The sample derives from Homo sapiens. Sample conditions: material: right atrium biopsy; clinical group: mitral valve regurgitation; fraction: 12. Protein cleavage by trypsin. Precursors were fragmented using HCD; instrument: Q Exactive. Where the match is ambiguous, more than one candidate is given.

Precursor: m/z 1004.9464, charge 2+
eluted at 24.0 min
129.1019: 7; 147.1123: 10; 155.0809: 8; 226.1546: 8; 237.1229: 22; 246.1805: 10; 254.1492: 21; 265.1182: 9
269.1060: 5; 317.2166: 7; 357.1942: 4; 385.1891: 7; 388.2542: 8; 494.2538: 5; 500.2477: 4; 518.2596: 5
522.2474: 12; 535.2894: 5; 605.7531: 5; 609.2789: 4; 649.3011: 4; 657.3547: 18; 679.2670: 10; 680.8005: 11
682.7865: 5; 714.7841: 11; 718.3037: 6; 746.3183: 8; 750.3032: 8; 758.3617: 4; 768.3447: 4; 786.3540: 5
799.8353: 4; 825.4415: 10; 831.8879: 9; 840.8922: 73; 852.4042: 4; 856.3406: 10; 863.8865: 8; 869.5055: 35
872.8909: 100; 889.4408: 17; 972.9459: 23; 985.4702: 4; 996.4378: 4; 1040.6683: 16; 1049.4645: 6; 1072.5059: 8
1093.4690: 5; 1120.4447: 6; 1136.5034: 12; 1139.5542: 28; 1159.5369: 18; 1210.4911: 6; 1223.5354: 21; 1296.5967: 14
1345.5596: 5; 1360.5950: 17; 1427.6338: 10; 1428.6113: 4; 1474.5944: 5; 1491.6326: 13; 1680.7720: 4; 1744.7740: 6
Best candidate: TYPGVMHSSC[Carbamidomethyl]PQEM[Oxidation]AAVK
Probability correct: 99%
Alternative assignments: none
Modifications: carbamidomethylation on C10 and oxidation on M14; Theoretical neutral mass: 2007.8853 Da; Error: -3.5 ppm; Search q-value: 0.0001; Source protein: Acyl-protein thioesterase 2 (LYPLA2, O95372); Position in protein: 204-221; Taxon: Homo sapiens; Precursor neutral mass: 2007.878 Da
Matched peaks: {"129.1019": "y1-18", "147.1123": "y1", "155.0809": "int. PG", "237.1229": "a2", "246.1805": "y2", "254.1492": "int. PGV", "265.1182": "b2", "269.1060": "int. MH", "317.2166": "y3", "385.1891": "int. PGVM", "388.2542": "y4", "500.2477": "b5-18", "518.2596": "b5", "522.2474": "int. PGVMH", "535.2894": "y5", "609.2789": "int. PGVMHS", "649.3011": "b6", "680.8005": "y12(2+)", "746.3183": "y13(2+)", "758.3617": "a7", "768.3447": "b7-18", "786.3540": "b7", "825.4415": "y8-64", "840.8922": "y16-64(2+)", "863.8865": "y16-18(2+)", "872.8909": "y16(2+)", "889.4408": "y8", "972.9459": "prec-64(2+)", "985.4702": "y9-64", "996.4378": "prec-17(2+)", "1049.4645": "y9", "1072.5059": "y10-64", "1120.4447": "b10", "1136.5034": "y10", "1159.5369": "y11-64", "1223.5354": "y11", "1296.5967": "y12-64", "1345.5596": "b12", "1360.5950": "y12", "1427.6338": "y13-64", "1474.5944": "b13", "1491.6326": "y13", "1680.7720": "y16-64", "1744.7740": "y16"}